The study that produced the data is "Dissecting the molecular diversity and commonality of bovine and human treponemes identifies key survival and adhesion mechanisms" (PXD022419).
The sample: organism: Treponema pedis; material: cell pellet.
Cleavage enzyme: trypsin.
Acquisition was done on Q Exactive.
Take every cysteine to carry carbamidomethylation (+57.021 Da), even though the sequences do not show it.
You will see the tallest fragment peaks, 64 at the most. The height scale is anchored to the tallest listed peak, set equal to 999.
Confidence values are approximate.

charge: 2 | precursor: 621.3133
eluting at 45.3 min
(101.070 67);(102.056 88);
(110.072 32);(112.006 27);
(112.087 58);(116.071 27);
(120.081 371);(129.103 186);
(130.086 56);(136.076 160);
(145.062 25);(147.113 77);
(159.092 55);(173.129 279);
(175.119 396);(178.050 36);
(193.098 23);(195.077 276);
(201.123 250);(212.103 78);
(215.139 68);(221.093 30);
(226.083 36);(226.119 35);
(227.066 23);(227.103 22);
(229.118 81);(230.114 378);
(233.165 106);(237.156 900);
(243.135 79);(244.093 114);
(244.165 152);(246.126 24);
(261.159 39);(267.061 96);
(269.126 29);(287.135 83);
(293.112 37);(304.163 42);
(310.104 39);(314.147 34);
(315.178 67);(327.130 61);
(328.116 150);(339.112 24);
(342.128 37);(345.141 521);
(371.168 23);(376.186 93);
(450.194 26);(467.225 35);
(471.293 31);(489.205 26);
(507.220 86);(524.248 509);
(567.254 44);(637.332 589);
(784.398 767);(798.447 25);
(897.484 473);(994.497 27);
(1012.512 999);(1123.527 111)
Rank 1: TQDLFIGYER, secure, 99%
Formula: C56H84N14O18
Mass error: +2.6 ppm
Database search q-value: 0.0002
Observed mass: 1240.612 Da
Residues whose order the peaks leave open: T1-Q2
Assigned peaks: [(175.119, "y1"), (304.163, "y2"), (467.225, "y3"), (524.248, "y4"), (637.332, "y5"), (784.398, "y6"), (897.484, "y7"), (1012.512, "y8"), (230.114, "b2"), (345.141, "b3"), (287.135, "y2-NH3"), (450.194, "y3-NH3"), (507.220, "y4-NH3"), (994.497, "y8-H2O"), (212.103, "b2-H2O"), (327.130, "b3-H2O"), (328.116, "b3-NH3"), (193.098, "int GY-CO"), (201.123, "int DL-CO"), (221.093, "int GY"), (229.118, "int DL"), (233.165, "int LF-CO"), (244.093, "int QD"), (261.159, "int LF"), (293.112, "int YE"), (376.186, "int DLF"), (101.070, "immonium Q"), (102.056, "immonium E"), (112.087, "immonium R-NH3"), (120.081, "immonium F"), (136.076, "immonium Y")]